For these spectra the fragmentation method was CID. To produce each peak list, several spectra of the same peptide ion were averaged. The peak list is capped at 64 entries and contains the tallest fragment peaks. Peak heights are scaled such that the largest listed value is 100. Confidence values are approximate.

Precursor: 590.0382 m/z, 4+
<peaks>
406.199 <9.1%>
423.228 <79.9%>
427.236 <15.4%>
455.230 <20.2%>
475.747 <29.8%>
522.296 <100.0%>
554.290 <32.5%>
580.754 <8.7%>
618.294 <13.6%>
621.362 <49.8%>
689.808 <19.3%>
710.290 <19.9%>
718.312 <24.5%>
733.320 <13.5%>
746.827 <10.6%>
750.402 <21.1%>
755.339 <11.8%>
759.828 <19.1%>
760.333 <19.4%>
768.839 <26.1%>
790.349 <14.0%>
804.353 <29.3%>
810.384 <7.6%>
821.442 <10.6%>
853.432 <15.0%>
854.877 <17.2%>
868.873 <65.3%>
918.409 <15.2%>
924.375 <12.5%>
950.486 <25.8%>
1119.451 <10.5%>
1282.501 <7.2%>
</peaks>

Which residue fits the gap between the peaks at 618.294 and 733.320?
Peak-to-peak difference 115.026; matches aspartate (D), residue mass 115.027.

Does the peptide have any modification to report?
Yes, report deamidation on N12.

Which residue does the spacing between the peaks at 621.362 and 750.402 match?
The distance between the peaks is 129.040, which fits the residue mass of glutamate (E), 129.043.

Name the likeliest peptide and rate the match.
- FAVHYDGYGRPN[Deamidated]GTAEVVFTR	99%

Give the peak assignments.
y3-NH3+: 406.199
y3+: 423.228
a4+: 427.236
b4+: 455.230
y4+: 522.296
b5+: 618.294
y5+: 621.362
b12++: 689.808
b13++: 718.312
b6+: 733.320
y6+: 750.402
b14-H2O++: 759.828
b14-H2O++ isotope: 760.333
b14++: 768.839
b15++: 804.353
y7+: 821.442
b16++: 868.873
b17++: 918.409

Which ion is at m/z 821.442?
m/z 821.442 is identified as y7+, representing the last 7 residues (AEVVFTR), charge 1+.

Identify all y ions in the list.
y3, y4, y5, y6 and y7.